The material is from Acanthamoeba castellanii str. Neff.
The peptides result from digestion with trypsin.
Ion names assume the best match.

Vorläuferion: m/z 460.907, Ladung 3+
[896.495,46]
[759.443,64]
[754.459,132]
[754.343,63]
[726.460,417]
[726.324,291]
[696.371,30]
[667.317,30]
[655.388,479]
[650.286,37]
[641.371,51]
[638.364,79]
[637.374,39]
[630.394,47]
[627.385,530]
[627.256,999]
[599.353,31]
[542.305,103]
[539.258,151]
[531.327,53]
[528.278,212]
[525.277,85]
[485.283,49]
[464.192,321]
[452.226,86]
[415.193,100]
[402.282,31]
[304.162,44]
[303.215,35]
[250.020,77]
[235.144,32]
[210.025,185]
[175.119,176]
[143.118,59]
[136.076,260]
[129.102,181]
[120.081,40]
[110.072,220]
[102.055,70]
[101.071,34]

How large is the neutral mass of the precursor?
1379.699 Da = 3 × (m/z − 1.00728).

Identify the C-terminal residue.
Residue: arginine (R).

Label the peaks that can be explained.
175.119 is y1, 304.162 is y2, 464.192 is y3, 627.256 is y4, 726.324 is y5, 485.283 is b4, 542.305 is b5, 655.388 is b6, 754.459 is b7, 525.277 is b5-NH3, 637.374 is b6-H2O, 638.364 is b6-NH3, 726.460 is a7, 102.055 is immonium E, 136.076 is immonium Y

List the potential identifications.
KRAEGLVYC[+57.0215]ER
Confidence: 99%

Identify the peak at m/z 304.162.
Assignment for m/z 304.162: y2, i.e. the last 2 residues (ER), charge 1+.

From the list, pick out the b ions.
b4, b5, b6 and b7.

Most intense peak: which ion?
mz=627.256; ion=y4; description=the last 4 residues (YCER), charge 1+